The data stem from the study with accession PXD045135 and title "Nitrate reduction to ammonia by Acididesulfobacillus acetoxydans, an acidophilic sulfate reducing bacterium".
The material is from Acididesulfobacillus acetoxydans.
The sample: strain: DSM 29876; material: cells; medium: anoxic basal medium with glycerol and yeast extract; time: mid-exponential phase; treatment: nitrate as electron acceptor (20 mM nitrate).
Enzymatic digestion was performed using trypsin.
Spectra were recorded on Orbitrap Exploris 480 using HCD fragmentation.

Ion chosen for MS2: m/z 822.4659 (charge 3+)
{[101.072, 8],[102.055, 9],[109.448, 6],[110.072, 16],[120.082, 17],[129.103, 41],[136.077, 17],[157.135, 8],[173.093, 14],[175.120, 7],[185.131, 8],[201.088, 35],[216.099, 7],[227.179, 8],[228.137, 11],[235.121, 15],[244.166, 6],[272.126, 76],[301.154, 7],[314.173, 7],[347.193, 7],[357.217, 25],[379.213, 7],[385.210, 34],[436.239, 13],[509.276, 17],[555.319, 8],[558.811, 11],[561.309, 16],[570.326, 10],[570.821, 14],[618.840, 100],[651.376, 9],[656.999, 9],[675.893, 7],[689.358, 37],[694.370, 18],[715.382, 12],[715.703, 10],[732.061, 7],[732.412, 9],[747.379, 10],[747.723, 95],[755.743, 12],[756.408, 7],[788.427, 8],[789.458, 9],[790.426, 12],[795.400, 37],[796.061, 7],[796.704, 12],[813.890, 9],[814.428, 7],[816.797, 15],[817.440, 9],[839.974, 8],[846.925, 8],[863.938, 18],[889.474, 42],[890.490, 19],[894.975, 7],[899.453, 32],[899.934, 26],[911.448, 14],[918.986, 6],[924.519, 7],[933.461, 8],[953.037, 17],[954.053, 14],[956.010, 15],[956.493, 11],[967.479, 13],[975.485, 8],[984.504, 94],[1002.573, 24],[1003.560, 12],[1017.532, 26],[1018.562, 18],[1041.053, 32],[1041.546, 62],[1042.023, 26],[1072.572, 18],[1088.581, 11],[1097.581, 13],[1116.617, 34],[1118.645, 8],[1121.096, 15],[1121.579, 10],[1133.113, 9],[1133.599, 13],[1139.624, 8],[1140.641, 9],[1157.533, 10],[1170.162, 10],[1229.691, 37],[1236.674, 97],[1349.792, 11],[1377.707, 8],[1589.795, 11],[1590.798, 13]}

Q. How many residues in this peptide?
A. It contains 22 residues.

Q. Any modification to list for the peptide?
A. The answer is no.

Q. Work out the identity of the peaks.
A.
- 175.120: y1
- 788.427: y6
- 1002.573: y8
- 1139.624: y9
- 570.326: y9++
- 1236.674: y10
- 618.840: y10++
- 924.519: y16++
- 953.037: y17++
- 1140.641: y20++
- 301.154: b3
- 561.309: b5
- 689.358: b7
- 790.426: b8
- 889.474: b9
- 1017.532: b10
- 509.276: b10++
- 1116.617: b11
- 558.811: b11++
- 1229.691: b12
- 732.412: b14++
- 216.099: b4-NH3++
- 436.239: b9-H2O++
- 816.797: precursor-NH3+++
- 101.072: imm Q
- 102.055: imm E
- 110.072: imm H
- 120.082: imm F

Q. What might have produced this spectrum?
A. KGDFLGATVQVIPHITNEIKER
Confidence: 0.90
Looks chimeric with: AEALIGIAHPDFRDELIQEAEK, charge 3, m/z 822.42; its peaks: b2 201.088, b3 272.126, y3 347.193, b4 385.210, b6 555.319, b11 1088.581, y11 1377.707, y13 1589.795